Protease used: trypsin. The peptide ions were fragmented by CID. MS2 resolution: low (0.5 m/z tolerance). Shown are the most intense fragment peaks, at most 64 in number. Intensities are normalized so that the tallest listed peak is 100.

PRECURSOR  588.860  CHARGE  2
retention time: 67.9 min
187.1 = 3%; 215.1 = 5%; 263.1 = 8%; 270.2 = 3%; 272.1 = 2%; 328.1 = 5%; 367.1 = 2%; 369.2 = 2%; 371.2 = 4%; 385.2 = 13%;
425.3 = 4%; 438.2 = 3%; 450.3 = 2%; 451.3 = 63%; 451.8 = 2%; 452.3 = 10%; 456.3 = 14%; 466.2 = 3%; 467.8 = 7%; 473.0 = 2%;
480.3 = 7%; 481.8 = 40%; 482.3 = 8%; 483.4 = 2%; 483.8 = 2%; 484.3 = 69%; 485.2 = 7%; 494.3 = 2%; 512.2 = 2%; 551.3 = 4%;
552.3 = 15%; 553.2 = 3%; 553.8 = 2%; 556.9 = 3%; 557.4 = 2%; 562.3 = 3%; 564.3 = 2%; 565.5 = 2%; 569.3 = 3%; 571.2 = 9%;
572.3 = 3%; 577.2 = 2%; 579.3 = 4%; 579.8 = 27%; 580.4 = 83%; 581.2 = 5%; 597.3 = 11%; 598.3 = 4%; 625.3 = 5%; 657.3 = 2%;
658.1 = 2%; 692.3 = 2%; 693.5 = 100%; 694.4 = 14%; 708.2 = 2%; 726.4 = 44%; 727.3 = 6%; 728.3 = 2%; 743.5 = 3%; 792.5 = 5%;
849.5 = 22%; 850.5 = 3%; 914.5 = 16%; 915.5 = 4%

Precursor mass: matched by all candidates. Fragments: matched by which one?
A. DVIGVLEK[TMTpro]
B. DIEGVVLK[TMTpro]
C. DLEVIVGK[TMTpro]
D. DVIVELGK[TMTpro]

A, which is DVIGVLEK[TMTpro]. Matching the b and y ions to the spectrum gives 13 for A, 3 for B, 2 for C and 7 for D.

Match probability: 99%
Fragment annotation: {"187.1": "a2+", "215.1": "b2+", "328.1": "b3+", "367.1": "b4-H2O+", "385.2": "b4+", "425.3": "y5++", "451.3": "y1+", "456.3": "a5+", "466.2": "b5-H2O+", "481.8": "y6++", "484.3": "b5+", "485.2": "b5+ isotope", "562.3": "y2-H2O+", "579.3": "b6-H2O+", "579.8": "precursor-H2O++", "597.3": "b6+", "598.3": "b6+ isotope", "693.5": "y3+", "694.4": "y3+ isotope", "726.4": "b7+", "727.3": "b7+ isotope", "792.5": "y4+", "849.5": "y5+", "850.5": "y5+ isotope"}